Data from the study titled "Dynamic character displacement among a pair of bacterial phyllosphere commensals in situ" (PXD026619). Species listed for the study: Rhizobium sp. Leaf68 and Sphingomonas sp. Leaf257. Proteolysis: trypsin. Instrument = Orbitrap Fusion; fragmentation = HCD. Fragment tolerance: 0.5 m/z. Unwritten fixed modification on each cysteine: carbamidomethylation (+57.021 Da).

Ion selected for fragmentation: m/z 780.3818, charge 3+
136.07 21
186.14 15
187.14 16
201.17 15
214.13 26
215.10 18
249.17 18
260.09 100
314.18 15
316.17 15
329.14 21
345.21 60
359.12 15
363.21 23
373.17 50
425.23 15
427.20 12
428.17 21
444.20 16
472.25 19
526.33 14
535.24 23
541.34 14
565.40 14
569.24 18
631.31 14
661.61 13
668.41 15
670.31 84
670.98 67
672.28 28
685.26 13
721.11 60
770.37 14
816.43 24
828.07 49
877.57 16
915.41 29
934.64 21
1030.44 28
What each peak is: y3 +TSR = 363.21; y5 +GD = 535.24; y6 +H = 672.28; y8 +GW = 915.41; y9 +D = 1030.44; y10++ +V = 565.40; y12++ +PI = 670.31; y13++ +T = 721.11; y14++ +V = 770.37; y15++ +D = 828.07; y16++ +V = 877.57; y17++ +N = 934.64; b3 +SGD = 260.09; b4 +I = 373.17; b5 +V = 472.25; b7 +NV = 685.26; b6-NH3 = 569.24; b7-NH3 = 668.41; a5 = 444.20; y3-H2O or a4 = 345.21
Likeliest peptide: SGDIVNVDVTPIVDGWHGDTSR (99%)
Formula: C100H155N29O36
Theoretical neutral mass: 2338.1190 Da
Precursor error: +2.0 ppm
Intensity explained: 64%
Cleavages seen: 14 of 21
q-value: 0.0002
Neutral mass: 2338.124 Da